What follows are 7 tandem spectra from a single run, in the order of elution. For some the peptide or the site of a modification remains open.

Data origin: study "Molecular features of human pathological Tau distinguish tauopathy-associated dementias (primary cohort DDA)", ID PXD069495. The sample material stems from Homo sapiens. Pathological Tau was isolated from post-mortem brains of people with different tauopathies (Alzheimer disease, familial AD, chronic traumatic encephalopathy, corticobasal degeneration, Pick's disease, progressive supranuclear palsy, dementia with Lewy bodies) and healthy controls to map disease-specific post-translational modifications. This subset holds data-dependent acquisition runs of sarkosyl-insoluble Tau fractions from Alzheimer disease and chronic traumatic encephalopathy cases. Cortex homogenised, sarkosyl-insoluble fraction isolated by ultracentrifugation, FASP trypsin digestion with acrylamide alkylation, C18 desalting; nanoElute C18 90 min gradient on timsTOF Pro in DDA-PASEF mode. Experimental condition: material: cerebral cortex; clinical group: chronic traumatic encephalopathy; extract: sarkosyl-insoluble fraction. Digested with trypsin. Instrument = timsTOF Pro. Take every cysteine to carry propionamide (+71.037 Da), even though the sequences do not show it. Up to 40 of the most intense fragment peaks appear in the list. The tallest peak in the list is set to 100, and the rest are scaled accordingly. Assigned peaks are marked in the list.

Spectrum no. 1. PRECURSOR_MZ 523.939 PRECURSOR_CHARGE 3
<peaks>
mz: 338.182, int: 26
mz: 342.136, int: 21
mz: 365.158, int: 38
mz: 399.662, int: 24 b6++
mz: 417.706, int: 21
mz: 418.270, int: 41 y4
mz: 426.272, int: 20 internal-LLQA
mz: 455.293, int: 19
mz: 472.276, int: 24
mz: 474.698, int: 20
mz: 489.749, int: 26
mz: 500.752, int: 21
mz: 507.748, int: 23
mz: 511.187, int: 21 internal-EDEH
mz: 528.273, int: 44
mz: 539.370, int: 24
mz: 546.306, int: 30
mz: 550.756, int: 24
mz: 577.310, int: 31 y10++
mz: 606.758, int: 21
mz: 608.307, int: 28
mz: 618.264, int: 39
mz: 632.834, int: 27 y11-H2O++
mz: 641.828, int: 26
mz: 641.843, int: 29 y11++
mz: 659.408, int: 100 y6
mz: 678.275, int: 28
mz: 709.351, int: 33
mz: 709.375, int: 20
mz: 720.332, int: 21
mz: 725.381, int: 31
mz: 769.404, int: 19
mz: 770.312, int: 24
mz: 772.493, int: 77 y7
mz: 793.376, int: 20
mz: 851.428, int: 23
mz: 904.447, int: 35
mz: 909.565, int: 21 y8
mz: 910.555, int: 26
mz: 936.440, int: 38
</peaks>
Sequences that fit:
1. CLEDEHLLQAISK, 99%
PTMs: only the fixed ones; Chemical formula: C67H112N18O23S; Protein match: Phosphatidylinositol-3,5-bisphosphate 3-phosphatase MTMR6 (MTMR6, Q9Y217)

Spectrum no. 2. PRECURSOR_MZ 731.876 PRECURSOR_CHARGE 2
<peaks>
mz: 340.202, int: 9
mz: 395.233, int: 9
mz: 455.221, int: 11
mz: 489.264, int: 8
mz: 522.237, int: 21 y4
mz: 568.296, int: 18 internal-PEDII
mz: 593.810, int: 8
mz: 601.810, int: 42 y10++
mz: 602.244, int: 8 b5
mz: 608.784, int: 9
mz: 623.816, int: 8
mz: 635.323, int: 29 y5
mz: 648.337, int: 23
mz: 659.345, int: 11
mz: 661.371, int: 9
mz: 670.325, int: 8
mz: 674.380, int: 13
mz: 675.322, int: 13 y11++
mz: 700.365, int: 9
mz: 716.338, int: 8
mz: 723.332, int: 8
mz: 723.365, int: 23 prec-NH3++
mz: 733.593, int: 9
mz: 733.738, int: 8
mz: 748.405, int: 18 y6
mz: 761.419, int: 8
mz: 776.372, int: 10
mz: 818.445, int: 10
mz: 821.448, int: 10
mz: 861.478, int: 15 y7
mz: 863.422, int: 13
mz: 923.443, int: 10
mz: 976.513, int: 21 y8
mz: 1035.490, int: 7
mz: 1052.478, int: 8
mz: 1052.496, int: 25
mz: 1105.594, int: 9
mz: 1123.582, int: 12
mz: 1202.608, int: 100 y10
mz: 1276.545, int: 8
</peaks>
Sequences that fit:
1. IM[+15.9949]PEDIIINCSK, 99%
PTMs: oxidation on M2; Chemical formula: C62H107N15O21S2; Protein match: DNA topoisomerase 1 (TOP1, P11387)

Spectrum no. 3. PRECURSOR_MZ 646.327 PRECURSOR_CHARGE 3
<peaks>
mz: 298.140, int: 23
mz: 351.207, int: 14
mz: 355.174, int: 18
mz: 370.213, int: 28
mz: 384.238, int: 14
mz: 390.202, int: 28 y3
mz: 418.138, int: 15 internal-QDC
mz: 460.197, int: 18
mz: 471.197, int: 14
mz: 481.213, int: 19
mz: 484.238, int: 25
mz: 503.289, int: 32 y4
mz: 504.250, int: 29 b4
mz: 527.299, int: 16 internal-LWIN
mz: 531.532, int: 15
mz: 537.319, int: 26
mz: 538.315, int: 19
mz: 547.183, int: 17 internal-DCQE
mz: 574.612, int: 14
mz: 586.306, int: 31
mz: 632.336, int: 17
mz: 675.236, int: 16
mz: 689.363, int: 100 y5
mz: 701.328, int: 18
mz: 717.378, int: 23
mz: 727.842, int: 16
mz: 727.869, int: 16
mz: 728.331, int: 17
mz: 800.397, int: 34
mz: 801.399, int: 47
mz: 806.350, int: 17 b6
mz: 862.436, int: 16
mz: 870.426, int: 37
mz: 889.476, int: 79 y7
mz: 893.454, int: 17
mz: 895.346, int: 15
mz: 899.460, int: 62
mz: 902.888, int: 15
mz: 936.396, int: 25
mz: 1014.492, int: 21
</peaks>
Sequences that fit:
1. FLQDCQELSLWINEK, 90%
PTMs: only the fixed ones; Chemical formula: C87H133N21O27S; Protein match: Spectrin beta chain, non-erythrocytic 1 (SPTBN1, Q01082)

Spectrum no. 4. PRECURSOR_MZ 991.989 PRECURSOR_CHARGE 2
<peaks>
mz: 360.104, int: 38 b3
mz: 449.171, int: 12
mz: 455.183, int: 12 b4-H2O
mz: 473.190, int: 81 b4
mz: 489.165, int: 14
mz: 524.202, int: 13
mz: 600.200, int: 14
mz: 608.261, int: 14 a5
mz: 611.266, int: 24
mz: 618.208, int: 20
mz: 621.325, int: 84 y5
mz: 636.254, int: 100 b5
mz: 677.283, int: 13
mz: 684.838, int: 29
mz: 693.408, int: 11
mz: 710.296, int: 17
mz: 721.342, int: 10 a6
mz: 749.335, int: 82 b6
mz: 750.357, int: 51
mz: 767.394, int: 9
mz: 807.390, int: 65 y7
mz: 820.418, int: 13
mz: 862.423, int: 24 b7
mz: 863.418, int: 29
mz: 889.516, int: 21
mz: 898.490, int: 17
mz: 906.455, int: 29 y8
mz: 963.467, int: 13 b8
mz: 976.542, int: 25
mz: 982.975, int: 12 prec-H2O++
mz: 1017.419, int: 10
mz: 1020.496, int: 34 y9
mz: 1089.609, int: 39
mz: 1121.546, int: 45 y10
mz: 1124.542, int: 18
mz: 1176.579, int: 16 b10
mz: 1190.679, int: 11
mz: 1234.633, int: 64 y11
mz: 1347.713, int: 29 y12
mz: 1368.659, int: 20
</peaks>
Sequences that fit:
1. DDELYILTNVGEPTEFK, 99%
PTMs: none; Chemical formula: C89H135N19O32; Protein match: Prolyl endopeptidase-like (PREPL, Q4J6C6)

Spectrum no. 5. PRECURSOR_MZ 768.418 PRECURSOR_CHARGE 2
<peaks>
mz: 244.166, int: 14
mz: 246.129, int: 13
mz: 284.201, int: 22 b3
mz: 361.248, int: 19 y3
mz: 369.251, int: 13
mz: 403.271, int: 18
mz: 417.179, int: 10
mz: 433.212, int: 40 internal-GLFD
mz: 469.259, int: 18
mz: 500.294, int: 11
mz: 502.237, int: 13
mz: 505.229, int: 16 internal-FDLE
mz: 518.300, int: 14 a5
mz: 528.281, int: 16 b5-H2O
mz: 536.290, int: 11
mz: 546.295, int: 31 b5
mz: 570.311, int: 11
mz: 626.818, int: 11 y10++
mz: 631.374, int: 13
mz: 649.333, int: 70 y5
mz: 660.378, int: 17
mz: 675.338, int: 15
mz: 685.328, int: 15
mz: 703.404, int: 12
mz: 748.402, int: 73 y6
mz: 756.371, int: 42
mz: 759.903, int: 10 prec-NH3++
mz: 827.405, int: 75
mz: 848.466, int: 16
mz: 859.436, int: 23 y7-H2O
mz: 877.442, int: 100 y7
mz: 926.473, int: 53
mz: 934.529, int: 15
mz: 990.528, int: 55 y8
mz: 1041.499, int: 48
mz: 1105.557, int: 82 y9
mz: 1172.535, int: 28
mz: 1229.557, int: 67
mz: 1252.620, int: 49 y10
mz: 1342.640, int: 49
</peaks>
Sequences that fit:
1. IGLFDLEVNCLTK, 99%
PTMs: only the fixed ones; Chemical formula: C69H114N16O21S; Protein match: Probable phospholipid-transporting ATPase IIA (ATP9A, O75110)

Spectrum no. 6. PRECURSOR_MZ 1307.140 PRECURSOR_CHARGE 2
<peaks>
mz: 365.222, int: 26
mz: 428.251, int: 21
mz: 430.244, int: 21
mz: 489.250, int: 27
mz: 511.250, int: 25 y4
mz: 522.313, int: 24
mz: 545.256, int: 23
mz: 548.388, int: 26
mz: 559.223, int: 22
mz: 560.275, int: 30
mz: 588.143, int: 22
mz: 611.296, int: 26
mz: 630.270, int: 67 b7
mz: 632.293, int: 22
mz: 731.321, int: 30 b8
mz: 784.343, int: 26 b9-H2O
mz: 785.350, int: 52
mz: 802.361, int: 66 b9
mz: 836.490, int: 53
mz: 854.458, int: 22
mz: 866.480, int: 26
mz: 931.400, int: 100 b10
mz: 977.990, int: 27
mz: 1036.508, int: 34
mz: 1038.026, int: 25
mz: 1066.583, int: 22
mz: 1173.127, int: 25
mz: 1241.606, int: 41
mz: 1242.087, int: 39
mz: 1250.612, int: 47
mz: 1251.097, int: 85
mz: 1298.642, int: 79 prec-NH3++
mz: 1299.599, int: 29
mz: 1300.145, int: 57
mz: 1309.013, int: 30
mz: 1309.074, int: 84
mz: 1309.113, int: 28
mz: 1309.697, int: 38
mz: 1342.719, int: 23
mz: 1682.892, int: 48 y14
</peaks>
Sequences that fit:
1. DVTGADATAEPMILEQYVVVSNYK, 60%
2. another sequence or form, 40%

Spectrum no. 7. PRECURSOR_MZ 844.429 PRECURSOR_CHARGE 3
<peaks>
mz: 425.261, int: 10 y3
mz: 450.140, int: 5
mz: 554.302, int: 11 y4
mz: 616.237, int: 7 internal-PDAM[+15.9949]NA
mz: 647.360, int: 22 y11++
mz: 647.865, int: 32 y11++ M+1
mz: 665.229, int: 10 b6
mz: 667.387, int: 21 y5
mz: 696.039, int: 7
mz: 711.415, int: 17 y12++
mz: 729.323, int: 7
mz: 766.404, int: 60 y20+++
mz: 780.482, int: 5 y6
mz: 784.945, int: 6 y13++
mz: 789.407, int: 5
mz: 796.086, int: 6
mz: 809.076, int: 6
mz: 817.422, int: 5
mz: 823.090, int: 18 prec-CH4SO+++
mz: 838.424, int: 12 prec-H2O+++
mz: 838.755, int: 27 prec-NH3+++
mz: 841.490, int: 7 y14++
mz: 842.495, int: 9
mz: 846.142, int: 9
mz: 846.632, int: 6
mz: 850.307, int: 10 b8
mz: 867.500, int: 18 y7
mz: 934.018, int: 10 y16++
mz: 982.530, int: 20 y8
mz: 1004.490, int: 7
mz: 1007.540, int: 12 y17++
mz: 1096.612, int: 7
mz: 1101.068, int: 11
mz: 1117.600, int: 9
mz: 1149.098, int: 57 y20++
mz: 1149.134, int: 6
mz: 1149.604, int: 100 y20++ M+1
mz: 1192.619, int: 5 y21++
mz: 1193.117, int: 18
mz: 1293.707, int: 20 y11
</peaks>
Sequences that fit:
1. M[+15.9949]SPDAM[+15.9949]NALFKPTIDSIIEHLR, 99%
PTMs: oxidation on M1 and oxidation on M6; Chemical formula: C110H179N29O35S2; Protein match: Heat shock 70 kDa protein 12A (HSPA12A, O43301)